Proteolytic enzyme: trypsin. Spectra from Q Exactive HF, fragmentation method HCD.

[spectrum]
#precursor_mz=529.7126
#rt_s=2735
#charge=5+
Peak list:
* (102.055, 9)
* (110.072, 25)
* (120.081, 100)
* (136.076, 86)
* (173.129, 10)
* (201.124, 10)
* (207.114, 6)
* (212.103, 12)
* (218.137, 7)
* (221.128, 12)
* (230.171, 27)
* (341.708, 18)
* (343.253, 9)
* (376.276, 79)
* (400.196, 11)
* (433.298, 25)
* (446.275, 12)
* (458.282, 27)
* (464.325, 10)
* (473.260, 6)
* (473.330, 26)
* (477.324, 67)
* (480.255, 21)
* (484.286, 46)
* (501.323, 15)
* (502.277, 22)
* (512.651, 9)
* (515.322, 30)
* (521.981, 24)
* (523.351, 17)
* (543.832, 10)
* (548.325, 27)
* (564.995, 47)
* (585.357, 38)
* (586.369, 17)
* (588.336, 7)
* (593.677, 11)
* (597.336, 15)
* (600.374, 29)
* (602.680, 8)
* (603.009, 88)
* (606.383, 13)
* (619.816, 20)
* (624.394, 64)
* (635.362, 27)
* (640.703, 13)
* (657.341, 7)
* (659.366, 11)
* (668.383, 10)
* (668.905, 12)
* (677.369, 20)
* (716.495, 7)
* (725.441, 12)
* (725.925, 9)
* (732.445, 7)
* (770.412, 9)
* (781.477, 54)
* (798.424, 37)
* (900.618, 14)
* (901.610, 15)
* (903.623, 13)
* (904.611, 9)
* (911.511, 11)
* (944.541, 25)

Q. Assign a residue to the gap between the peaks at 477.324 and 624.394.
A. Difference 147.070, in line with phenylalanine (F) (residue mass 147.068).

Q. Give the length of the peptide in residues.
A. Its length is 17 residues.

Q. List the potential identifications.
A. [+229.1629]-VIDK[+229.1629]DGIHNLENITFTK[+229.1629] (0.99)

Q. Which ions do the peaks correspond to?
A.
E immonium 102.055
H immonium 110.072
F immonium 120.081
cleaved tag 230.171
y1 376.276
b8 3+ 446.275
y2 477.324
b9 3+ 484.286
b5 2+ 515.322
b10 3+ 521.981
b6 2+ 543.832
b11 3+ 564.995
b7 2+ 600.374
b12 3+ 603.009
y3-H2O 606.383
y3 624.394
b13 3+ 640.703
b8 2+ 668.905
y4 725.441
b9 2+ 725.925

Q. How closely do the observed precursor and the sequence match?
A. From the calculated m/z, 529.7114, an error of +2.3 ppm follows.

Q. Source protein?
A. Proteasome subunit beta type-2 (Psmb2, P40307), residues 182 to 198.

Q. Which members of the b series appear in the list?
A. b5, b6, b7, b8, b9, b10, b11, b12 and b13.

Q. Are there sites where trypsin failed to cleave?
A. 1, C-terminal to K4.